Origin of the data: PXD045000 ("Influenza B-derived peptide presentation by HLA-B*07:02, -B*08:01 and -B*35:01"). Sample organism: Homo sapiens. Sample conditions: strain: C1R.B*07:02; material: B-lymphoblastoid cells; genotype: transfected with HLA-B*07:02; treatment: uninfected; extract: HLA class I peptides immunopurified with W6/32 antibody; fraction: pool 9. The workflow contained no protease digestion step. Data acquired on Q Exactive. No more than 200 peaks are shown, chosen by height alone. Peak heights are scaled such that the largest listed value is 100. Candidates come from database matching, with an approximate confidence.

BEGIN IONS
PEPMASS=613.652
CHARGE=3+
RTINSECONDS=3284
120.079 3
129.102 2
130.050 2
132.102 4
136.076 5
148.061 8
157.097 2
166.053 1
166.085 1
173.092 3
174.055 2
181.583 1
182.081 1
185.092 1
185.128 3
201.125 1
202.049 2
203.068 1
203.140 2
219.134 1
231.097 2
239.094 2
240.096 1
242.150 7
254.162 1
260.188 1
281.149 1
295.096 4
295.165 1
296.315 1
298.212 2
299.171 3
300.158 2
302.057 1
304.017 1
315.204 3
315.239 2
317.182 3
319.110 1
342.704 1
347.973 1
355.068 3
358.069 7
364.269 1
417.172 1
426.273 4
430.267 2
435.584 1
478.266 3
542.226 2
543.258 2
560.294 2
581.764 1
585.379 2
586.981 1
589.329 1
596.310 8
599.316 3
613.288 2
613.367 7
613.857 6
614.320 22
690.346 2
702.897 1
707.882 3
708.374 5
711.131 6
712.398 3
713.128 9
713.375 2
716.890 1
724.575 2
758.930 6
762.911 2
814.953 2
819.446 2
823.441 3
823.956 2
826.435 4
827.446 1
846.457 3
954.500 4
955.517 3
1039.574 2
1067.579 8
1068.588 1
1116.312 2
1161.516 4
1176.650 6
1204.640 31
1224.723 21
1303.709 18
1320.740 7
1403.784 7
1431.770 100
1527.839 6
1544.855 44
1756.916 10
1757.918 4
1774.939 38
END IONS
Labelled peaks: 148.061: y1, 295.096: y2, 599.316: b5, 300.158: b5^2, 712.398: b6, 826.435: b7, 954.500: b8, 1067.579: b9, 1204.640: b10, 1303.709: b11, 1431.770: b12, 1544.855: b13, 846.457: b14^2, 130.050: y1-H2O, 231.097: y2-CH4SO, 707.882: b12-NH3^2, 1527.839: b13-NH3, 201.125: a2, 1176.650: a10, 242.150: internal QL, 827.446: b7 13C, 1068.588: b9 13C
Interpretation: LDRDVLNQLHVQLM(ox)E (prob. 0.99)
Calculated mass: 1837.9356 Da
Matched intensity: 48%
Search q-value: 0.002
Species: Homo sapiens
Order not fixed by the main ion series: L1-V5